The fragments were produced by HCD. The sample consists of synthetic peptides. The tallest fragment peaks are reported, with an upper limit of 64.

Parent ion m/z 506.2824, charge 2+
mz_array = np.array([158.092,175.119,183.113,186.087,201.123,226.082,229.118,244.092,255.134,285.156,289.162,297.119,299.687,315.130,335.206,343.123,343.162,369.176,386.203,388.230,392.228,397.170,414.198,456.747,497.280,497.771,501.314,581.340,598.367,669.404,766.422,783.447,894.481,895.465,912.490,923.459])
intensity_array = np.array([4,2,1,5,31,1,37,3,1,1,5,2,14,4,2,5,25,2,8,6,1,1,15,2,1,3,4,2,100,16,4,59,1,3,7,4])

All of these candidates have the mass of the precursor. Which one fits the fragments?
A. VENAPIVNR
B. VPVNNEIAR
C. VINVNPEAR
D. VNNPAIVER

Select A (VENAPIVNR). Ion types: b and y; matched: 15 for A, 4 for B, 4 for C and 3 for D.

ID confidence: 0.99
Marked peaks: 158.092 [y1-NH3+]; 175.119 [y1+]; 186.087 [internal-NA]; 201.123 [a2+]; 226.082 [internal-EN-H2O]; 229.118 [b2+]; 244.092 [internal-EN]; 289.162 [y2+]; 297.119 [internal-ENA-H2O]; 299.687 [y5++]; 315.130 [internal-ENA]; 335.206 [y6++]; 343.162 [b3+]; 386.203 [a4+]; 388.230 [y3+]; 392.228 [y7++]; 397.170 [b4-NH3+]; 414.198 [b4+]; 456.747 [y8++]; 497.280 [precursor-H2O++]; 497.771 [precursor-NH3++]; 501.314 [y4+]; 581.340 [y5-NH3+]; 598.367 [y5+]; 669.404 [y6+]; 766.422 [y7-NH3+]; 783.447 [y7+]; 894.481 [y8-H2O+]; 895.465 [y8-NH3+]; 912.490 [y8+]